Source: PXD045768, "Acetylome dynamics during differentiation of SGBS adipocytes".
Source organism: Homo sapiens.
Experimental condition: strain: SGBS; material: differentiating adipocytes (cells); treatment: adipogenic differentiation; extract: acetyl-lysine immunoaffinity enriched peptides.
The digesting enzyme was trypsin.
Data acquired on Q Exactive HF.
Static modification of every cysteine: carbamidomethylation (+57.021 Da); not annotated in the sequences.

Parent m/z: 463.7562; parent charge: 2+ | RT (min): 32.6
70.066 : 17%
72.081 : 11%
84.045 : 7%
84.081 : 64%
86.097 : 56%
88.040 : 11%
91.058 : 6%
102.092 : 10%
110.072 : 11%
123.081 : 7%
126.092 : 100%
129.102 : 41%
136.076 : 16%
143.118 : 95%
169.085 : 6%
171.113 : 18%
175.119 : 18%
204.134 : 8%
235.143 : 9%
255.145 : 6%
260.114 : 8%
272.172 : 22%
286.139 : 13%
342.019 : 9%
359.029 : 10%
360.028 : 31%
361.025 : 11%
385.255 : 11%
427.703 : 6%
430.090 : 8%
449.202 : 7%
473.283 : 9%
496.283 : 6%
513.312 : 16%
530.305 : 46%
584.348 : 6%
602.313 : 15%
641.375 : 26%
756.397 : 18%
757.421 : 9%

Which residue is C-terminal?
Arginine, symbol R.

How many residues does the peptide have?
Length: 9 residues.

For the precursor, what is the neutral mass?
925.498 Da, i.e. (m/z − 1.00728) × 2.

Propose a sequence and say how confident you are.
GLDGAQIPR
Reliability: 99%

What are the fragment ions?
175.119 [y1], 272.172 [y2], 385.255 [y3], 513.312 [y4], 584.348 [y5], 641.375 [y6], 756.397 [y7], 171.113 [b2], 286.139 [b3], 255.145 [y2-NH3], 496.283 [y4-NH3], 143.118 [a2], 70.066 [Imm-P], 84.045 [Imm-Q-NH3], 86.097 [Imm-L/I], 88.040 [Imm-D]